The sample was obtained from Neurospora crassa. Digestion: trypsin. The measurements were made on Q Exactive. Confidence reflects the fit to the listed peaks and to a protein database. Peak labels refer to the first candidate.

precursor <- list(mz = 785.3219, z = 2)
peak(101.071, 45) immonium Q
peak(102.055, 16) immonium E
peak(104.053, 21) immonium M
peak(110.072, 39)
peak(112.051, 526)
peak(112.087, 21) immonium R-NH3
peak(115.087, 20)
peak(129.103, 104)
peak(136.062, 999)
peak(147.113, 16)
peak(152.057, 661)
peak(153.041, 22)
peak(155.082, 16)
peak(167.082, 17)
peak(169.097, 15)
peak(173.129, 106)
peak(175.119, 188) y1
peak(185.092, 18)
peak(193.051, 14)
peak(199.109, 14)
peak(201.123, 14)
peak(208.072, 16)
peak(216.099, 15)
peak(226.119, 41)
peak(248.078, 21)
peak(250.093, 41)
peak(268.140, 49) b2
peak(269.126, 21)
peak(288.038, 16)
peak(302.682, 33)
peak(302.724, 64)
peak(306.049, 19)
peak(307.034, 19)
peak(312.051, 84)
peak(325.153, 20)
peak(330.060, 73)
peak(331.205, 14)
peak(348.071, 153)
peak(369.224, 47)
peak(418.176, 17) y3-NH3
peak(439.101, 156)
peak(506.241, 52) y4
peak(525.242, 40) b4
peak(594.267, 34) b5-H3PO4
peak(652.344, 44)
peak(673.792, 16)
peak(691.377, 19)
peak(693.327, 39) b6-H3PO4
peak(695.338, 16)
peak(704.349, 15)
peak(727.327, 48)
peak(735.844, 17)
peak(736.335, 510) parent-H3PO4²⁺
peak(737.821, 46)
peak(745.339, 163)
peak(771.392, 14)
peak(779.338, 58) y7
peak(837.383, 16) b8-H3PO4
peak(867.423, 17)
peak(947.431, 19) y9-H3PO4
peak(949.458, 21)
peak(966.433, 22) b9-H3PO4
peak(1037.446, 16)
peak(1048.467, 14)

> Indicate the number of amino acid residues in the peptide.
Peptide length = 13 residues.

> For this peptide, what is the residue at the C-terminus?
Arginine (R)

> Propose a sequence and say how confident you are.
(pyro)-QRQES(ph)VSGEAMER
Confidence: 0.98

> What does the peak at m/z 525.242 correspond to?
The ion b4 accounts for m/z 525.242: the first 4 residues (QRQE), charge 1+.